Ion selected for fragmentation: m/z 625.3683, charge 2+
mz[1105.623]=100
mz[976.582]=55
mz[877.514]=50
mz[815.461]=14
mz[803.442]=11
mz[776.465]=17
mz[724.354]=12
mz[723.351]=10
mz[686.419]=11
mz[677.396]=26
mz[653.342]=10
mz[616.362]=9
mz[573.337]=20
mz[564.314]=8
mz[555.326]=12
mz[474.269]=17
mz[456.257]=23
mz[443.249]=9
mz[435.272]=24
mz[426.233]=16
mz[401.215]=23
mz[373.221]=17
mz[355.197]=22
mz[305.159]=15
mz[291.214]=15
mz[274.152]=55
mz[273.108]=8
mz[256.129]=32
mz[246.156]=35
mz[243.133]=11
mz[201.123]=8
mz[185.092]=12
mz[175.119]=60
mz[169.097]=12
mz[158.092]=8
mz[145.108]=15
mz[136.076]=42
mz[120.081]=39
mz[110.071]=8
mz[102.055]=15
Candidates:
1. [+144.1021]-Q[+0.9840]VTVLELFR: 0.99
Modifications: an iTRAQ 4-plex tag on the N-terminus and deamidation on Q1; Explained intensity: 63%; Cleavages seen: 7 of 8; Species: Mus musculus; Residues the ladder does not order: L7-F8
Fragment assignments:
175.119: y1
274.152: b1
976.582: y8
877.514: y7
120.081: imm. F
246.156: a1
677.396: y5
435.272: y3
456.257: b3-18
573.337: b4
474.269: b3
373.221: b2
776.465: y6
102.055: imm. E
305.159: y2-17
145.108: whole tag
815.461: b6
555.326: b4-18
686.419: b5
243.133: int. LE
616.362: precursor-18^2+
443.249: int. TVLE
564.314: y4
201.123: int. VT
158.092: y1-17

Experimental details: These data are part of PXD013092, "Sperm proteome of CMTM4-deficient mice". Species: Mus musculus. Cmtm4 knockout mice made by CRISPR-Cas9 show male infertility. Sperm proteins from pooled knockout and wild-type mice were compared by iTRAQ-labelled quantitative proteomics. Sample details: material: sperm; itraq mix: Cmtm4 knockout and wild type. Cleaved with trypsin. Instrument used: Q Exactive.